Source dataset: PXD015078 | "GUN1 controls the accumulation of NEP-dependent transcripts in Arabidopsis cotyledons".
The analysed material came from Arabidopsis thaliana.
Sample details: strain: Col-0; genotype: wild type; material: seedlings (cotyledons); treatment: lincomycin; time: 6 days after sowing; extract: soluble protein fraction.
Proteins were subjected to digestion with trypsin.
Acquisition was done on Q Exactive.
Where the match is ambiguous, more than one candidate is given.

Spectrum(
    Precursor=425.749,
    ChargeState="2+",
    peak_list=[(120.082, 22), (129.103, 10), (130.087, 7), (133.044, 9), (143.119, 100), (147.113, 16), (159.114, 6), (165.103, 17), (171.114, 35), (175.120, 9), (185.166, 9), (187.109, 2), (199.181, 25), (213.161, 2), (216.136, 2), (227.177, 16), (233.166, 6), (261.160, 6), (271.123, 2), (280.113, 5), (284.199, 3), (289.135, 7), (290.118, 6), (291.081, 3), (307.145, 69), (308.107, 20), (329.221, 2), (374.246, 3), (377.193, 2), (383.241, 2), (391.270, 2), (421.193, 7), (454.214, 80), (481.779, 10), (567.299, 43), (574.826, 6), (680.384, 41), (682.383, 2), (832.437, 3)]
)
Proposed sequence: AVIIFC(cam)K (confidence 70%) or AVLIFC(cam)K (confidence 25%)
These differ only by I and L, which have the same mass.
Measured neutral mass: 849.483 Da
Fragment ions for the first candidate:
* 143.119 = a2
* 454.214 = y3
* 307.145 = y2
* 567.299 = y4
* 680.384 = y5
* 171.114 = b2
* 199.181 = internal II-CO
* 120.082 = Imm-F
* 308.107 = internal FC(cam)
* 147.113 = y1
* 227.177 = internal II
* 129.103 = y1-H2O
* 133.044 = Imm-C(cam)
* 185.166 = internal VI-CO
* 130.087 = y1-NH3
* 289.135 = y2-H2O
* 421.193 = internal IFC(cam)
* 233.166 = internal IF-CO
* 290.118 = y2-NH3
* 261.160 = internal IF
* 280.113 = internal FC(cam)-CO
* 284.199 = b3
* 374.246 = internal IIF
* 213.161 = internal VI